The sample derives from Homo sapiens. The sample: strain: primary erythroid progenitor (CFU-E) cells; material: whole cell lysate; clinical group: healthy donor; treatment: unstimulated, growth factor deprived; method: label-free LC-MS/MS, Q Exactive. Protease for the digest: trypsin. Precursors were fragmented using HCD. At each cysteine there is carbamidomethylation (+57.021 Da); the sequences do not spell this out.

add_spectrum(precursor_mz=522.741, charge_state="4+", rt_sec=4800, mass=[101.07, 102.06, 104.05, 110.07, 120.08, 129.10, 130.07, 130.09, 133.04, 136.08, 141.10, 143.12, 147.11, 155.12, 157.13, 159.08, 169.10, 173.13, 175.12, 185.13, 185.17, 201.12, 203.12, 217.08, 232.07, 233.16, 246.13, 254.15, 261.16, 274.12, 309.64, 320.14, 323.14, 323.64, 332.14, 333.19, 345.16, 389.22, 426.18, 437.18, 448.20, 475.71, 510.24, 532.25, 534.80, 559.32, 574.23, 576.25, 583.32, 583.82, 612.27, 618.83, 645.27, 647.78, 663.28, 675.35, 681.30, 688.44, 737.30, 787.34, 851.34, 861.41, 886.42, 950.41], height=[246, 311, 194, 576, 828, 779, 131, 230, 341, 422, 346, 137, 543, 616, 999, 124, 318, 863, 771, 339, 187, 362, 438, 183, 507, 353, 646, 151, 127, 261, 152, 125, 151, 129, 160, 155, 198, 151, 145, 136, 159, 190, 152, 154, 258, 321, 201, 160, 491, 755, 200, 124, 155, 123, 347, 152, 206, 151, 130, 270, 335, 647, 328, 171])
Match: EAHQQSLACIVNYHM[+15.9949]DR
Match confidence: 99%
Also possible: none
Matched intensity: 32%; Bond coverage: 10 of 16; Source protein: Nectin-1 (NECTIN1, Q15223); Observed mass: 2086.935 Da; Stretches of unproven order: E1-S6, M15-D16
Annotation:
101.07 → imm. Q
102.06 → a(1)
104.05 → imm. M
110.07 → imm. H
133.04 → imm. C(cam)
136.08 → imm. Y
175.12 → y(1)
320.14 → b(3)-H2O
332.14 → b(6)-H2O++
345.16 → int(LAC)
426.18 → y(6)++
437.18 → y(3)
448.20 → b(4)-H2O
475.71 → y(7)++
510.24 → y(4)-CH4SO
532.25 → y(8)++
574.23 → y(4)
576.25 → b(5)-H2O
612.27 → y(9)++
647.78 → y(10)++
663.28 → b(6)-H2O
681.30 → b(6)
737.30 → y(5)
851.34 → y(6)
886.42 → y(7)-CH4SO
950.41 → y(7)